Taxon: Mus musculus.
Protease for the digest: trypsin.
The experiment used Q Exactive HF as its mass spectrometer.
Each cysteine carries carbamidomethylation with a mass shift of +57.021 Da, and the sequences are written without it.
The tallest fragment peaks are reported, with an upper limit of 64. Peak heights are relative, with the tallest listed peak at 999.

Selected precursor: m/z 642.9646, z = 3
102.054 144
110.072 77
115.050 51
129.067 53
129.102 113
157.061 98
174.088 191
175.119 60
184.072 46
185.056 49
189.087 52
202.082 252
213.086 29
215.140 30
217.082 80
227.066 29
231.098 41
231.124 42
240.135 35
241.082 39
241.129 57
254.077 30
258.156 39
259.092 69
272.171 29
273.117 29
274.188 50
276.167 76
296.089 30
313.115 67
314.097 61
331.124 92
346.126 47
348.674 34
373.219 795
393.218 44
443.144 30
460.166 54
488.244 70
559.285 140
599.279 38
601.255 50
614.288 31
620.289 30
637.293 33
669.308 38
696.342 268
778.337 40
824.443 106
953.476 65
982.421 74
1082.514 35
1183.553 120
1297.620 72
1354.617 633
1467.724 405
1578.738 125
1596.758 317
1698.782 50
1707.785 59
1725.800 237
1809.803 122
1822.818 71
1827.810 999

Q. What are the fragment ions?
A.
| m/z | ion |
|---|---|
| 373.219 | y3 |
| 1354.617 | y12 |
| 1467.724 | y13 |
| 1596.758 | y14 |
| 696.342 | y6 |
| 202.082 | b2 |
| 1725.800 | y15 |
| 174.088 | a2 |
| 102.054 | immonium E |
| 559.285 | y5 |
| 1578.738 | y14-18 |
| 1183.553 | y10 |
| 824.443 | y7 |
| 331.124 | b3 |
| 217.082 | internal-SE |
| 110.072 | immonium H |
| 1297.620 | y11 |
| 488.244 | y4 |
| 259.092 | internal-EE |
| 313.115 | b3-18 |
| 953.476 | y8 |
| 314.097 | b3-17 |
| 1707.785 | y15-18 |
| 460.166 | b4 |
| 189.087 | internal-SE-28 |
| 185.056 | b2-17 |
| 346.126 | internal-SEE |
| 184.072 | b2-18 |
| 231.098 | internal-TE |
| 258.156 | internal-TR |
| 241.082 | internal-EE-18 |
| 669.308 | y12-17^2 |
| 1082.514 | y9 |
| 348.674 | y6^2 |
| 637.293 | prec-17^3 |
| 443.144 | b4-17 |
| 272.171 | y2 |
| 213.086 | internal-TE-18 |
| 273.117 | internal-GNT |

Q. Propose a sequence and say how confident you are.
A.
* NSEELGNTEEKHADTRP [near certain, 99%]